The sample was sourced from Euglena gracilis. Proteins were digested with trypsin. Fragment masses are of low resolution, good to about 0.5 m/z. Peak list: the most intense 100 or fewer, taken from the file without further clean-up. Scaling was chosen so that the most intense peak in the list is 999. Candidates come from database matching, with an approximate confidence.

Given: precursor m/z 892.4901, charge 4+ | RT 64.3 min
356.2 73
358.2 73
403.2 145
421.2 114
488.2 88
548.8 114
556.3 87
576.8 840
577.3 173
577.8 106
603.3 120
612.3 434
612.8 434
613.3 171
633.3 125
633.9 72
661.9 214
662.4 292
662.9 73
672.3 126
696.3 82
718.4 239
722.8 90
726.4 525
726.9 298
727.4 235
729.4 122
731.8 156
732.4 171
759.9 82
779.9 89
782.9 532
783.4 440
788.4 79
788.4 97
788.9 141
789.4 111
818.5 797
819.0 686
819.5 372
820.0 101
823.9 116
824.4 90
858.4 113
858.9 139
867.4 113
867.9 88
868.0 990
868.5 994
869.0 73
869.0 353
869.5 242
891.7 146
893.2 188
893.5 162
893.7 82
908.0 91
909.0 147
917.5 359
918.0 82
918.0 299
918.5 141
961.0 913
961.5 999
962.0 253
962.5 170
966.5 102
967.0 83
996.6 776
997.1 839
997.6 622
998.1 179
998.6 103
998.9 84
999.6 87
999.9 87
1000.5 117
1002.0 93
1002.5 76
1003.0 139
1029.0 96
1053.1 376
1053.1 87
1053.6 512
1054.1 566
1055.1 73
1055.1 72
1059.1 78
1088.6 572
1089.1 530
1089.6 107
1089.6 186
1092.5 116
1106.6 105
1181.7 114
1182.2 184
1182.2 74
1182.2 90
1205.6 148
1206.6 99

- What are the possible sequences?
  EKYPTVSTADLWALASVVAIEVAGGPVIPFRPGR
Probability: 0.99

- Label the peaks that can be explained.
  961.5 y19++, 868.5 y17++, 576.8 y11++, 997.1 y20++, 818.5 y16++, 1088.6 y22++, 782.9 y15++, 726.4 y22+++ or y14++, 612.3 y18+++ or y12++, 1053.1 y21++, 718.4 b6, 731.8 b13++, 1205.6 b11, 403.2 b3-H2O or b7++, 729.4 y6, 1092.5 b10, 823.9 b15++, 1181.7 y23++, 421.2 b3, 966.5 b18++, 1206.6 b11 isotope, 1002.0 b19++, 1059.1 b20++

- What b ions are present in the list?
  b3, b6, b10, b11, b13, b15, b18, b19 and b20.